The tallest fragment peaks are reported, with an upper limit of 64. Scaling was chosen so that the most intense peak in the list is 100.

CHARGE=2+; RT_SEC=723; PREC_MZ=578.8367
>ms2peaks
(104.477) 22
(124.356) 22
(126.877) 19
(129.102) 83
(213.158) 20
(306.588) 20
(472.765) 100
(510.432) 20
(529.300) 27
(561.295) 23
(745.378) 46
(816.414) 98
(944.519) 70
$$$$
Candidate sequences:
  VLKAEDVNIR | strong
Modifications: none | Formula: C50H89N15O16 | Matched intensity: 46%
Labelled peaks: 745.38 (y6); 816.41 (y7); 944.52 (y8); 529.30 (y9^2+); 213.16 (b2)

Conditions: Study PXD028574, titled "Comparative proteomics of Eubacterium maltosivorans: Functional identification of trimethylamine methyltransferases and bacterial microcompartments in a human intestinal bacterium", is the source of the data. Derived from Eubacterium maltosivorans. The sample: material: cells; medium: basal medium with 2.5 g/L peptone and 2.5 g/L yeast extract; time: late exponential phase. The protease used was trypsin. MS2 spectra: HCD, acquired on Orbitrap Exploris 480.